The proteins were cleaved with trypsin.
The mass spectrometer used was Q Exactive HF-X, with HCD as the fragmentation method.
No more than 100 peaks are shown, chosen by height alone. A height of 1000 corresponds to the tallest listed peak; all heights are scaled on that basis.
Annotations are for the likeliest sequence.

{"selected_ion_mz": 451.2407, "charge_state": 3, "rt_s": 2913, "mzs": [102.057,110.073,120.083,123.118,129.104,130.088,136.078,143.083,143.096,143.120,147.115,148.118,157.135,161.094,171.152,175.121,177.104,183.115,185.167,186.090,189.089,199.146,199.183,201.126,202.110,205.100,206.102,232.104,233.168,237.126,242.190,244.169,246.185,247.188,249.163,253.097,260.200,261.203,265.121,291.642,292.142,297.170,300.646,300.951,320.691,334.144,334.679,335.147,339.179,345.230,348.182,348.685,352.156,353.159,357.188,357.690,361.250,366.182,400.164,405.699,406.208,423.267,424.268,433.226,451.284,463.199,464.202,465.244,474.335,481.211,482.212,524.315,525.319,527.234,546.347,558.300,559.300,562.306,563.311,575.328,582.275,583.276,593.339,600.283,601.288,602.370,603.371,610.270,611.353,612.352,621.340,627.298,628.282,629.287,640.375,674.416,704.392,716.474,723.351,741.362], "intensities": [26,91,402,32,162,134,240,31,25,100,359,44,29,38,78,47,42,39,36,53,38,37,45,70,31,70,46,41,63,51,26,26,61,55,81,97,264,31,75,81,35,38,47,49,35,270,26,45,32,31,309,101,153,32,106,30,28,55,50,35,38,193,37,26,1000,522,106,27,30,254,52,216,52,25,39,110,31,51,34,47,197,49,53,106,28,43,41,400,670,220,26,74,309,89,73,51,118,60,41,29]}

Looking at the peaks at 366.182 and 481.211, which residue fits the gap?
The observed gap, 115.029, agrees with the residue mass of aspartate (D), 115.027.

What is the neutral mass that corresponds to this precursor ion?
The expression (m/z − 1.00728) × 3 evaluates to 1350.700 Da.

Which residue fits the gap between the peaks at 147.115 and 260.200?
Between the peaks lies a gap of 113.085, matching leucine or isoleucine (L/I), for which the residue mass is 113.084.

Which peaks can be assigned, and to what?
[(102.057, "a1"), (110.073, "H immonium"), (120.083, "F immonium"), (129.104, "y1-H2O"), (130.088, "y1-NH3"), (136.078, "Y immonium"), (147.115, "y1"), (148.118, "y1 13C"), (161.094, "int(ST-CO)"), (189.089, "int(ST)"), (201.126, "a2"), (232.104, "b4-H2O²⁺"), (237.126, "int(TY-CO)"), (242.190, "y2-H2O"), (253.097, "int(HD)"), (260.200, "y2"), (261.203, "y2 13C"), (265.121, "int(TY)"), (297.170, "y5-H2O²⁺"), (334.144, "int(STY-H2O)"), (335.147, "int(STY-H2O) 13C"), (352.156, "int(STY)"), (353.159, "int(STY) 13C"), (366.182, "b3"), (400.164, "int(HDF)"), (405.699, "b7-H2O²⁺"), (423.267, "y3"), (424.268, "y3 13C"), (463.199, "b4-H2O"), (464.202, "b4-H2O 13C"), (465.244, "int(ISTY)"), (481.211, "b4"), (482.212, "b4 13C"), (524.315, "y4"), (525.319, "y4 13C"), (562.306, "y9²⁺"), (593.339, "y5-H2O"), (600.283, "a5"), (601.288, "a5 13C"), (610.270, "b5-H2O"), (611.353, "y5"), (612.352, "y5 13C"), (628.282, "b5"), (629.287, "b5 13C"), (723.351, "b6-H2O"), (741.362, "b6")]

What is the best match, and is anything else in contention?
EVHDFISTYIK [0.99]

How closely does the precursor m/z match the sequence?
Computed m/z 451.2346, giving +13.5 ppm error.

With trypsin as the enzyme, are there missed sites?
It has none.

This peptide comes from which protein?
Alpha/beta hydrolase (CKN69_12070, A0A5F0MCP8, Carnobacterium divergens), residues 298 to 308.